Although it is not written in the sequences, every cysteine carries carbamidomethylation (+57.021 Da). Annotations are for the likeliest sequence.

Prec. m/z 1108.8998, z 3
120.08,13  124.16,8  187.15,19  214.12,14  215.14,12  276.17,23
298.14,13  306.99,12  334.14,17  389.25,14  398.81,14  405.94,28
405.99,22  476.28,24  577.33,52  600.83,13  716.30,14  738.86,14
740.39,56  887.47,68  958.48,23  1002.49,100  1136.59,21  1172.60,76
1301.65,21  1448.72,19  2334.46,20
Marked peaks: y2 (276.17); y3 (389.25); y4 (476.28); y5 (577.33); y6 (740.39); y7 (887.47); y8 (1002.49); y10 (1172.60); y11 (1301.65); y26++ (1448.72); internal TL-CO (187.15); internal TL (215.14); Imm-F (120.08)
Candidate sequences:
1) [Carbamyl]-KRTLSSSTQASIEIDSLYEGIDFYTSITR [0.90]
Modifications: carbamylation on the N-terminus
Theoretical neutral mass: 3323.6521 Da
Mass error: +7.6 ppm
Matched intensity: 68%
Protein: Heat shock cognate 71 kDa protein (HSPA8, P11142)
Organism: Homo sapiens

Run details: The sample was prepared from Homo sapiens. Fragmented by HCD.